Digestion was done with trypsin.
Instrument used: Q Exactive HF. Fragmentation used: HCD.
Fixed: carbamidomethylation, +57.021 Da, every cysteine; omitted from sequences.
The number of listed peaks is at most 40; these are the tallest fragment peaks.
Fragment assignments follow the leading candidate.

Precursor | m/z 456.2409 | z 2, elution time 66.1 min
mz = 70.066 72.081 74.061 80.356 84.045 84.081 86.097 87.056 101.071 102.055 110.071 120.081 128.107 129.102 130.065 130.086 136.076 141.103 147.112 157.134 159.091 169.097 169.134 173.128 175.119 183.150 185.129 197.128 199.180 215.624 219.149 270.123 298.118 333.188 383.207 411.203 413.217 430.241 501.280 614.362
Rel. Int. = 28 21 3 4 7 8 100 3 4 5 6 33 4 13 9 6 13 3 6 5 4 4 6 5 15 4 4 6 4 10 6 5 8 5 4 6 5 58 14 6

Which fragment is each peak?
mz,ion
175.119,y1 +R
333.188,y3 +AS
430.241,y4 +P
215.624,y4^2
501.280,y5 +A
614.362,y6 +L
298.118,b2 +(-17.03)-QW
411.203,b3 +L
413.217,y4-NH3
84.045,a1
270.123,a2
383.207,a3
141.103,internal AP-CO
157.134,internal LA-CO
169.097,internal AP
185.129,internal LA
70.066,imm. P
86.097,imm. L/I
101.071,imm. Q
159.091,imm. W

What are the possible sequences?
(-17.03)-QWLAPASR [near certain]

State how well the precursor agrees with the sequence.
Since the calculated m/z is 456.2403, the error works out to +1.3 ppm.

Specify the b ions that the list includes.
b2 and b3.